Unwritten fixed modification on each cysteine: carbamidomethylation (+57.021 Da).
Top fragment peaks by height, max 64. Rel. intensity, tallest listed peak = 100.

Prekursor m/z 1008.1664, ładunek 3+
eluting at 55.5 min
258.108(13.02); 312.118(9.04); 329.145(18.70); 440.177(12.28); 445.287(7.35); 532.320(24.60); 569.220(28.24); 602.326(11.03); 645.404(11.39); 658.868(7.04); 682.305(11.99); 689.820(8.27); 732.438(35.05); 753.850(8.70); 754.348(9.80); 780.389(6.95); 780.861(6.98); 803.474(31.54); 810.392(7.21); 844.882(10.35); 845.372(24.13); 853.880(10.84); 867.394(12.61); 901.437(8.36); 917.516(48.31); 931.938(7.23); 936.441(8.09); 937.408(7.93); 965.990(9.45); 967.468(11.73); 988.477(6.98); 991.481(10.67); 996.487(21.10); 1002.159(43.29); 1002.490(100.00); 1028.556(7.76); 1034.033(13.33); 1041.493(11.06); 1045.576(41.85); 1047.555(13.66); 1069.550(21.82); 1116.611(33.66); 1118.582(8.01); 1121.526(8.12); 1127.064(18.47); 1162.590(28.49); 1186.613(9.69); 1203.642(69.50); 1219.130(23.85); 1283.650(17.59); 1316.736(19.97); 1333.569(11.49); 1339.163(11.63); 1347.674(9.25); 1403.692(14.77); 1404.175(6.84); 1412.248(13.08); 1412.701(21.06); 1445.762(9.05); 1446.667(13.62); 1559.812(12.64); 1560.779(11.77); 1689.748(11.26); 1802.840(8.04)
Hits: {"QAEQELADAHEQLNELSAQNASISAAKR": "99%"}
Elemental formula: C124H204N40O48 | Mass error: +0.7 ppm | Explained intensity: 76% | Bond coverage: 19 of 27 | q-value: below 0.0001 | Measured neutral mass: 3021.477 Da | Residues whose order the peaks leave open: Q1-E3, H10-L13, A25-R28
Matched peaks: y4 = 445.287; y5 = 532.320; y6 = 645.404; y7 = 732.438; y8 = 803.474; y9 = 917.516; y10 = 1045.576; y11 = 1116.611; y12 = 1203.642; y12++ = 602.326; y13 = 1316.736; y13++ = 658.868; y14 = 1445.762; y15 = 1559.812; y19++ = 1034.033; y20++ = 1069.550; y21++ = 1127.064; y22++ = 1162.590; y23++ = 1219.130; y24++ = 1283.650; y25++ = 1347.674; b3 = 329.145; b15++ = 853.880; y10-NH3 = 1028.556; y12-NH3 = 1186.613; y25-NH3++ = 1339.163; y26-NH3++ = 1403.692; b3-NH3 = 312.118; b4-NH3 = 440.177; b5-NH3 = 569.220; b6-NH3 = 682.305; b12-NH3 = 1333.569; b15-NH3 = 1689.748; b15-H2O++ = 844.882; b15-NH3++ = 845.372; parent-H2O+++ = 1002.159; parent-NH3+++ = 1002.490; int. EQ = 258.108

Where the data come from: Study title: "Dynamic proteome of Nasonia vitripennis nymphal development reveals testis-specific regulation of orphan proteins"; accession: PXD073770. Material from Nasonia vitripennis was analysed. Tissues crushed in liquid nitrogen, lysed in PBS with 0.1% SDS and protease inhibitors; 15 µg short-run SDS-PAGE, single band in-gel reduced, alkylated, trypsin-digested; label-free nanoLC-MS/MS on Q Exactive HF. For digestion, trypsin was used. The measurements were made on Q Exactive HF.